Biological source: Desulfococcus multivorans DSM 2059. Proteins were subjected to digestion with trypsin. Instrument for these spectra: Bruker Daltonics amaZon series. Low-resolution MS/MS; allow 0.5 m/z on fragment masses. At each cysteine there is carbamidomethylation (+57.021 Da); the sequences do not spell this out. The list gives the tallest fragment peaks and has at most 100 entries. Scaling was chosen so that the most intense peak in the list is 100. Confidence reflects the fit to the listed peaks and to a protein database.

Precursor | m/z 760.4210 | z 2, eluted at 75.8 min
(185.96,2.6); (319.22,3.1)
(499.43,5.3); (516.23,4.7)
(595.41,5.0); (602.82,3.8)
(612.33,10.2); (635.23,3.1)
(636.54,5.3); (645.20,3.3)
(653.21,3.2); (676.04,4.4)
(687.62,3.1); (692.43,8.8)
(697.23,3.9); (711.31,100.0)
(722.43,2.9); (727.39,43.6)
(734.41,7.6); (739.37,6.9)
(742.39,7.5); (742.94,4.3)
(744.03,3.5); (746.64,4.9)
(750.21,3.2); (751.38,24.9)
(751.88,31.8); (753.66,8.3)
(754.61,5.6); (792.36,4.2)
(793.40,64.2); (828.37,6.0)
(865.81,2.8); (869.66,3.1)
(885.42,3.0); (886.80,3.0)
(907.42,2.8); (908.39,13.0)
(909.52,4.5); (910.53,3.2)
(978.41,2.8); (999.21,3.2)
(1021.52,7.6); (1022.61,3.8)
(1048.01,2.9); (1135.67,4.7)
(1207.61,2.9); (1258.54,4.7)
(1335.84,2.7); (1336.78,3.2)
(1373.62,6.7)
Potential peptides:
- GKAELIDTGPLYDK (confidence 0.99)
PTMs: none
Molecular formula: C68H110N16O23
Monoisotopic mass: 1518.7930 Da
Error: +22.7 ppm
Bonds covered: 8 of 13
Protein match: Pyridoxamine 5-phosphate oxidase-related FMN-binding protein (dsmv_3082, S7UTC6)
Residues whose order the peaks leave open: G1-K2, A3-L5, P10-Y12
Annotation: 635.23 y5 | 692.43 y6 +G | 793.40 y7 +T | 908.39 y8 +D | 1021.52 y9 +I | 185.96 b2 +GK | 612.33 b6 | 727.39 b7 +D | 828.37 b8 +T | 885.42 b9 +G | 1258.54 b12 +PLY | 1373.62 b13 +D | 595.41 b6-NH3 | 751.38 precursor-H2O++ | 909.52 y8 isotope | 1022.61 y9 isotope